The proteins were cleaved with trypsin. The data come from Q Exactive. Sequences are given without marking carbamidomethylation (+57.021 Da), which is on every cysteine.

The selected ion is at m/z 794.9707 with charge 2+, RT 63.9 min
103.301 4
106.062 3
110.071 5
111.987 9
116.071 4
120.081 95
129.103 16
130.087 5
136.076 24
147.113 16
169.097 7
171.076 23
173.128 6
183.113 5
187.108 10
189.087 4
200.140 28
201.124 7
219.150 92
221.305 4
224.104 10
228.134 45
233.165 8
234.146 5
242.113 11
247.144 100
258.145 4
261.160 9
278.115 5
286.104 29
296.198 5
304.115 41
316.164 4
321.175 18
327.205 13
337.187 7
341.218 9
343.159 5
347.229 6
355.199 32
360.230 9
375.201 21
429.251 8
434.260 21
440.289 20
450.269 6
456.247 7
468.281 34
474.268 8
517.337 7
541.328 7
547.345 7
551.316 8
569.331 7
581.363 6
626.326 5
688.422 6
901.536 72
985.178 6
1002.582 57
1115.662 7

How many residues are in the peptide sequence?
15 residues.

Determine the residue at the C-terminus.
K (lysine).

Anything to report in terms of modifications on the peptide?
No, none to report.

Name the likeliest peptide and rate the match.
VFLNITPGSLIISSK (99%)

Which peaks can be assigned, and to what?
immonium F: 120.081
y1-H2O+: 129.103
y1-NH3+: 130.087
y1+: 147.113
int. SL-CO: 173.128
int. SL-H2O: 183.113
int. LN-CO: 200.140
int. SL: 201.124
a2+: 219.150
int. PGS-H2O: 224.104
int. LN: 228.134
int. FL-CO: 233.165
y2+: 234.146
int. PGS: 242.113
b2+: 247.144
int. GSL: 258.145
int. FL: 261.160
y3+: 321.175
int. LNI: 341.218
int. TPGS: 343.159
int. PGSL: 355.199
b3+: 360.230
int. FLN: 375.201
y4+: 434.260
int. PGSLI: 468.281
b4+: 474.268
y5+: 547.345
int. PGSLII: 581.363
y9+: 901.536
y10+: 1002.582
y11+: 1115.662

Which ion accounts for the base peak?
The identity of the m/z 247.144 peak is b2+: the first 2 residues (VF), charge 1+.

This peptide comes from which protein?
Beta sliding clamp (dnaN, S5ZL25, Treponema pedis), residues 281 to 295.

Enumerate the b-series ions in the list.
b2, b3 and b4.

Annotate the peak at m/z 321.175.
At m/z 321.175: y3+, corresponding to the last 3 residues (SSK), charge 1+.